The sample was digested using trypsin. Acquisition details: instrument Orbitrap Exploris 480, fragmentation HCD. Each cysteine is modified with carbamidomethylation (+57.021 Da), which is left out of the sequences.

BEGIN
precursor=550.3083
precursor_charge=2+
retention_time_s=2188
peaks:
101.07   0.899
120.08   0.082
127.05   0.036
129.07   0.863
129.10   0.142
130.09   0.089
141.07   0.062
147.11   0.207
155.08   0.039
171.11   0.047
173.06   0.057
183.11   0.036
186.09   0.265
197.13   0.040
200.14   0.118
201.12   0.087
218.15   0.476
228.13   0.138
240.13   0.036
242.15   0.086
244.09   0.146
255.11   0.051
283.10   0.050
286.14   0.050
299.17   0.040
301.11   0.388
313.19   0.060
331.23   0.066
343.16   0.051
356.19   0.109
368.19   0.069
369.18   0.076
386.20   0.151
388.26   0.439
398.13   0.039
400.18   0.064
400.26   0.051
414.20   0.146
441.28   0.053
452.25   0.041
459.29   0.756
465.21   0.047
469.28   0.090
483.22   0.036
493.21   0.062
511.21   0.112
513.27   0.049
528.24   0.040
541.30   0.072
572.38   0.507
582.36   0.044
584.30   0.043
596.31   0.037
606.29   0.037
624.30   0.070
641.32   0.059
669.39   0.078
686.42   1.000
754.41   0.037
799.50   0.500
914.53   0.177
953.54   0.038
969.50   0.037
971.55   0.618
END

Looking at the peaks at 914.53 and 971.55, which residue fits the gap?
The difference is 57.02, which corresponds to glycine (G), residue mass 57.02.

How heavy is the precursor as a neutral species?
(m/z − 1.00728) × 2 = 1098.602 Da.

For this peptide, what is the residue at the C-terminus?
It is lysine (K).

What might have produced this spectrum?
GAGDLNIAGIAK (99%)

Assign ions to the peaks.
a2 101.07, b2 129.07, y1-H2O 129.10, y1-NH3 130.09, y1 147.11, int(GI) 171.11, int(GD) 173.06, b3 186.09, y2-H2O 200.14, y2-NH3 201.12, y2 218.15, int(LN) 228.13, int(IAG) 242.15, int(AGD) 244.09, b4-H2O 283.10, int(GDL) 286.14, int(NIA) 299.17, b4 301.11, int(AGIA) 313.19, y3 331.23, int(DLN) 343.16, int(NIAG) 356.19, a5 386.20, y4 388.26, int(GDLN) 400.18, y8++ 400.26, b5 414.20, y5 459.29, b6-NH3 511.21, b6 528.24, precursor-H2O++ 541.30, y6 572.38, b7-NH3 624.30, b7 641.32, y7-NH3 669.39, y7 686.42, y8 799.50, y9 914.53, y10-H2O 953.54, y10 971.55

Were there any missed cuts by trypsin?
No missed cleavages.

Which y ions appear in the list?
y1, y2, y3, y4, y5, y6, y7, y8, y9 and y10.